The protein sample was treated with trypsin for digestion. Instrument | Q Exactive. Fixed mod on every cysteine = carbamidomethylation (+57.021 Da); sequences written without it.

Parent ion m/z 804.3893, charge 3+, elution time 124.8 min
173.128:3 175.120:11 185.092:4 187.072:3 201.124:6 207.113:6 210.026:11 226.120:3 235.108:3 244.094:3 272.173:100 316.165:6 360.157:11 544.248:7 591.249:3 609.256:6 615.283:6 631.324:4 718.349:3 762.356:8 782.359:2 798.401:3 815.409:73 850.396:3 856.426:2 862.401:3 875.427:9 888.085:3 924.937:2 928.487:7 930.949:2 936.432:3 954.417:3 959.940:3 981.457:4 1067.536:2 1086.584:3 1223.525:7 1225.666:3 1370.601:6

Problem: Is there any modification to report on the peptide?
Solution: No reportable modification.

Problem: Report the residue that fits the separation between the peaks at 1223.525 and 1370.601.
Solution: The gap is 147.076, which matches phenylalanine (F), residue mass 147.068.

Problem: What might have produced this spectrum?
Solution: AYSGETPTFGPDFLIPSPFDPR, probability 99%

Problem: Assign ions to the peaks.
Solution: [(272.17, "y2"), (815.41, "y7"), (360.16, "int PDF"), (175.12, "y1"), (1223.53, "b12"), (928.49, "y8"), (207.11, "a2"), (1370.60, "b13"), (615.28, "int PTFGPD"), (609.26, "b6"), (316.17, "y5++"), (185.09, "int PS"), (631.32, "y5"), (798.40, "p-H2O+++"), (718.35, "y6"), (235.11, "b2"), (954.42, "b9"), (187.07, "int GE"), (591.25, "b6-H2O")]

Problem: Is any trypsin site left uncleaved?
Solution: No, none.

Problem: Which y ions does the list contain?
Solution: y1, y2, y5, y6, y7 and y8.